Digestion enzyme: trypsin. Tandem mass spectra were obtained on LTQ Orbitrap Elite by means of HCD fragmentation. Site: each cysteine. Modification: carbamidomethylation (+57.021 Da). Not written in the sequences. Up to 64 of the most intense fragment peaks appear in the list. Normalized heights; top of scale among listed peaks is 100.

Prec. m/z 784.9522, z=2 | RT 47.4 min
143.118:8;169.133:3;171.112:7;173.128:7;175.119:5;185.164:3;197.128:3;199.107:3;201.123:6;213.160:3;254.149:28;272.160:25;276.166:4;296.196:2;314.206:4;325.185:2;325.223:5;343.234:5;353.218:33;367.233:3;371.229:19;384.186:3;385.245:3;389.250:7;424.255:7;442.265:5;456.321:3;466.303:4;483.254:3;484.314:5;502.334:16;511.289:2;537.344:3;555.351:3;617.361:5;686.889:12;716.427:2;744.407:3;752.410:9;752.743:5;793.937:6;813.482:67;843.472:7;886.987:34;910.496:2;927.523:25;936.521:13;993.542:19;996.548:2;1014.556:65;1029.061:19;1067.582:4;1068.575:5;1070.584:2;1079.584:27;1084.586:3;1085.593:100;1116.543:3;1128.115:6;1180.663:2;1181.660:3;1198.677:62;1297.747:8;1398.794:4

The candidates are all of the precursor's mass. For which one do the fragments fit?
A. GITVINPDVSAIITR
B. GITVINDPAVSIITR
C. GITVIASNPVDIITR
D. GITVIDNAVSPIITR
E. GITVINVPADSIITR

C

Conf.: 99%
Annotation:
143.118  a2
169.133  internal PV-CO
171.112  b2
173.128  internal TV-CO
175.119  y1
185.164  internal VI-CO
197.128  internal PV
201.123  internal TV
213.160  internal VI
254.149  b3-H2O
272.160  b3
276.166  y2
296.196  internal ITV-H2O
314.206  internal ITV
343.234  a4
353.218  b4-H2O
371.229  b4
385.245  internal TVIA
389.250  y3
456.321  a5
466.303  b5-H2O
484.314  b5
502.334  y4
537.344  b6-H2O
555.351  b6
617.361  y5
716.427  y6
813.482  y7
910.496  y8-NH3
927.523  y8
996.548  y9-H2O
1014.556  y9
1068.575  y10-NH3
1085.593  y10
1180.663  b12
1181.660  y11-NH3
1198.677  y11
1297.747  y12
1398.794  y13